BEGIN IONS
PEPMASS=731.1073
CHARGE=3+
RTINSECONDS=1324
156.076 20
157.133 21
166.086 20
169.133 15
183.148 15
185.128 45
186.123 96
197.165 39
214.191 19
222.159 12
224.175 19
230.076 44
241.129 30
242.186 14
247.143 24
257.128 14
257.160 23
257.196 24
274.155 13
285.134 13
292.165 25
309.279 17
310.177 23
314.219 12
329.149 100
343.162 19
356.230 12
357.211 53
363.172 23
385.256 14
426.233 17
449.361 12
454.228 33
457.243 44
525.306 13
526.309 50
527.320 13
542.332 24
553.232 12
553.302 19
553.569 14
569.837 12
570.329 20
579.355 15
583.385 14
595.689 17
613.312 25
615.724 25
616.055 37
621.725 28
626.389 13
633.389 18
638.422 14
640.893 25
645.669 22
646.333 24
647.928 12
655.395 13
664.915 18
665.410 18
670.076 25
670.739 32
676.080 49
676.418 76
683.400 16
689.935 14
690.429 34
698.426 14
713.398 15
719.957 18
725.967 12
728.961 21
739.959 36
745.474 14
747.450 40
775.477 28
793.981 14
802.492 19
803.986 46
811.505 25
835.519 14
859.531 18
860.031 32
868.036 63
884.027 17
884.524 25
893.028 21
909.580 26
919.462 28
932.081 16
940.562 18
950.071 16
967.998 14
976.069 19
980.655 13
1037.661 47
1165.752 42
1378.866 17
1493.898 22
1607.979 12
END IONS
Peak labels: y_1 166.09, y_2 329.15, y_3 457.24, y_6 713.40, y_10(2+) 569.84, y_12(2+) 683.40, y_13 1493.90, y_13(2+) 747.45, y_14(2+) 811.51, b_2 242.19, b_3 357.21, b_5 570.33, b_6 698.43, b_9(2+) 527.32, b_11(2+) 640.89, b_12(2+) 690.43, b_13(2+) 739.96, b_14(2+) 775.48, b_15(2+) 803.99, b_16(2+) 868.04, b_17(2+) 932.08, b_2-H2O 224.18, b_4-NH3 454.23, b_5-NH3 553.30, b_16-NH3(2+) 859.53, a_2 214.19, a_5 542.33, int. AGK 257.16, int. GKK 314.22, int. IDN 343.16, int. VAGK 356.23, int. AGKK 385.26, b_16-NH3(2+) 13C 860.03
Assignment: KIDNVKKARVQVVAGKKYF
Estimated confidence: 99%
Elemental formula: C101H171N29O25
Calculated monoisotopic mass: 2190.3001 Da
Precursor error: -0.0 ppm
Share of listed intensity explained: 37%
From protein: Kininogen-1 (KNG1, P01042)
Organism: Homo sapiens

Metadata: The sample under study is from Homo sapiens. Enzyme field: none; sample not digested.